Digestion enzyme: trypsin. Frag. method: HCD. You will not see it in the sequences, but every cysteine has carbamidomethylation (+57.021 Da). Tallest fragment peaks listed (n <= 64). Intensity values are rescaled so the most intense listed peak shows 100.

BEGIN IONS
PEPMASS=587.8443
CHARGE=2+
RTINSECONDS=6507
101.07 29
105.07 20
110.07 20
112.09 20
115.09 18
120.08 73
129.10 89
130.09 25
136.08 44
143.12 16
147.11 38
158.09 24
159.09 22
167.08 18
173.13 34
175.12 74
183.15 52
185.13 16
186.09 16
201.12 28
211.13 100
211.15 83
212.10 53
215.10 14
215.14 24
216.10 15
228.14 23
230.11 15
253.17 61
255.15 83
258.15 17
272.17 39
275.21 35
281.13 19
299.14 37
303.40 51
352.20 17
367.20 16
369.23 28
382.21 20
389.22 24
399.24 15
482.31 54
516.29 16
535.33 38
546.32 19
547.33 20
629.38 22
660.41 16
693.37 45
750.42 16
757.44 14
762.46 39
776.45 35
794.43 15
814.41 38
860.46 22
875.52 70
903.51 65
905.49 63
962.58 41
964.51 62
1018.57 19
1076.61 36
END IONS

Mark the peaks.
175.12 y1 +R
272.17 y2 +P
482.31 y4 +PL
629.38 y5 +F
776.45 y6 +F
905.49 y7 +E
399.24 b3 +LRE
693.37 b5 +FF
903.51 b7 +PL
158.09 y1-NH3
255.15 y2-NH3
253.17 b2-NH3
382.21 b3-NH3
875.52 a7
112.09 R-NH3 immonium
120.08 F immonium

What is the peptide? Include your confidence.
LREFFPLPR (confident)

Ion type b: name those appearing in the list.
b3, b5 and b7.

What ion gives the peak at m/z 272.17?
The peak at m/z 272.17 belongs to y2, i.e. the last 2 residues (PR), charge 1+.

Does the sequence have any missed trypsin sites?
The count is 1, after R2.

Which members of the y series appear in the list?
y1, y2, y4, y5, y6 and y7.